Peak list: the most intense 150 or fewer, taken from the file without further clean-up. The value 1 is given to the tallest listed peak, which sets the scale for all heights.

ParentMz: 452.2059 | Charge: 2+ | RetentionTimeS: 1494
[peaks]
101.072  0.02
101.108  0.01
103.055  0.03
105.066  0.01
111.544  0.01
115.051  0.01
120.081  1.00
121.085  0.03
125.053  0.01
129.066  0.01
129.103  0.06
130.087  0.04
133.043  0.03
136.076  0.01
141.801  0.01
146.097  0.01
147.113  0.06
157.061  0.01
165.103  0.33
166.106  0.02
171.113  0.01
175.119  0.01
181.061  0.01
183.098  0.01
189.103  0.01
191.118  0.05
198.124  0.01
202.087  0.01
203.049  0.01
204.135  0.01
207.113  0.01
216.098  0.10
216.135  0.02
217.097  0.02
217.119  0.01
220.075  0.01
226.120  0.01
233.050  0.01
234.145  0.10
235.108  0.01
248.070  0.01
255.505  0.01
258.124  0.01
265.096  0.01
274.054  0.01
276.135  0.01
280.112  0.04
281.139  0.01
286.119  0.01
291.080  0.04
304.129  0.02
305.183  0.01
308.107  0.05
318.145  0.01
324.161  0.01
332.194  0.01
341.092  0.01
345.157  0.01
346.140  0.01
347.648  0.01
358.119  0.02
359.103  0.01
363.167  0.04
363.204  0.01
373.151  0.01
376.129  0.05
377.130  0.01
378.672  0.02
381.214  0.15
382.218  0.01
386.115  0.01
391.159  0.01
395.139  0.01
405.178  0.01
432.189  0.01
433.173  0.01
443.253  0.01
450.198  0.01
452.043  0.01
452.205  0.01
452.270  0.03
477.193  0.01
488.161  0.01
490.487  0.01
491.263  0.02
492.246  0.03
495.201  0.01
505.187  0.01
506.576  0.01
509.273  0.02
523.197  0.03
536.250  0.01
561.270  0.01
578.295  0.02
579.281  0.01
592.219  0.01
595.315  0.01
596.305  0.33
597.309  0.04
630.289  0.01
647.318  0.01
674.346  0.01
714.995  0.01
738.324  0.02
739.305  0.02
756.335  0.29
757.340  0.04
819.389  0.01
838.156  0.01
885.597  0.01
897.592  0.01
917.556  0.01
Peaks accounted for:
* 147.113 = y1 +K
* 234.145 = y2 +S
* 381.214 = y3 +F
* 509.273 = y4 +Q
* 596.305 = y5 +S
* 756.335 = y6 +C(cam)
* 378.672 = y6^2+
* 308.107 = b2 +FC(cam)
* 395.139 = b3 +S
* 523.197 = b4 +Q
* 129.103 = y1-H2O
* 130.087 = y1-NH3
* 216.135 = y2-H2O
* 217.119 = y2-NH3
* 363.204 = y3-H2O
* 491.263 = y4-H2O
* 492.246 = y4-NH3
* 578.295 = y5-H2O
* 579.281 = y5-NH3
* 738.324 = y6-H2O
* 739.305 = y6-NH3
* 505.187 = b4-H2O
* 280.112 = a2
* 495.201 = a4
* 452.205 = prec^2+
* 207.113 = int. FS-CO
* 216.098 = int. SQ
* 217.097 = int. FS-H2O
* 220.075 = int. C(cam)S-CO
* 235.108 = int. FS
* 248.070 = int. C(cam)S
* 276.135 = int. QF
* 345.157 = int. SQF-H2O
* 358.119 = int. C(cam)SQ-H2O
* 363.167 = int. SQF
* 376.129 = int. C(cam)SQ
* 450.198 = int. SQFS
* 101.072 = Imm-Q
* 101.108 = Imm-K
* 120.081 = Imm-F
* 133.043 = Imm-C(cam)
* 121.085 = Imm-F isotope
* 377.130 = int. C(cam)SQ isotope
* 382.218 = y3 isotope
* 597.309 = y5 isotope
* 757.340 = y6 isotope
Best hit: FC(cam)SQFSK (almost certain, 99%)
Modifications: carbamidomethylation on C2
Chemical formula: C40H58N10O12S
Precursor error: +1.8 ppm
Matched intensity: 77%
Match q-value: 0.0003
Neutral mass: 902.397 Da
Residues the ladder does not order: none

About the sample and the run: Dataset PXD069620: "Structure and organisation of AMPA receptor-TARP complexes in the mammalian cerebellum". The sample material stems from Sus scrofa domesticus. Sample conditions: material: cerebellar synaptosome AMPA receptor complexes; treatment: GluA4 nanobody (Nb74) pull-down. Protease for the digest: trypsin. Acquisition details: instrument Q Exactive Plus, fragmentation HCD.